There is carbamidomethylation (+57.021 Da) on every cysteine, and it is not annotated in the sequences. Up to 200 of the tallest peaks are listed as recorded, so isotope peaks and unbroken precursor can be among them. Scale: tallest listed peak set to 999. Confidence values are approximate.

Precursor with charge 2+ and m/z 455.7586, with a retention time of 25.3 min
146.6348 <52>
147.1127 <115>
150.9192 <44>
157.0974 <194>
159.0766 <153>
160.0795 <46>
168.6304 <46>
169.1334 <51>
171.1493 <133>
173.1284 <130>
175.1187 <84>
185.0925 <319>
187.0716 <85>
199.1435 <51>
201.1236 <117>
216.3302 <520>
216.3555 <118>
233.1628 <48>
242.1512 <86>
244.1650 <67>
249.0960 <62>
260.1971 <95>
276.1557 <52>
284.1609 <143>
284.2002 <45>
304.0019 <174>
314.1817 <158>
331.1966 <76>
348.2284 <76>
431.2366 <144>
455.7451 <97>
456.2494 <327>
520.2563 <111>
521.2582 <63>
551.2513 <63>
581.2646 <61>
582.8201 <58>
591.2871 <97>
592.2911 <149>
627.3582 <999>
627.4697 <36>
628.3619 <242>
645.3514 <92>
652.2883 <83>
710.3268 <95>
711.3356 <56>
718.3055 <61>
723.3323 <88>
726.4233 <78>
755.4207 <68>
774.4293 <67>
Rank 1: SPVPVAGQR
Conf.: 0.95
Other contenders: none close
Modifications: none | Elemental formula: C39H67N13O12 | Precursor error: -0.6 ppm | Cleavages seen: 4 of 8 | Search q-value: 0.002 | Source protein: MAP kinase-activating death domain protein isoform X1 (madd, A0AC58G4V6) | Residues: 263-271 | Organism: Danio rerio
Labelled peaks: 175.1187 -> y1; 431.2366 -> y4; 627.3582 -> y6; 314.1817 -> y6++; 726.4233 -> y7; 185.0925 -> b2; 284.1609 -> b3; 157.0974 -> a2; 628.3619 -> y6 isotope

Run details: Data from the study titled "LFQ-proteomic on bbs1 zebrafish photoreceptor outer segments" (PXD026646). The sample derives from Danio rerio. Study of the role of Bbs1/BBSome in zebrafish photoreceptor outer segment protein composition. Outer segments were mechanically isolated and sucrose-gradient enriched from adult (5 month) zygotic bbs1 mutants and wild-type sibling controls (4 pooled samples each) and analysed by label-free quantitative proteomics. Recorded for this sample: material: photoreceptor outer segments (retina); genotype: bbs1 knockout; time: adult, 5 months; extract: sucrose gradient enriched outer segments. The sample was digested using trypsin. The fragmentation method was HCD, and the measurements were made on Q Exactive HF.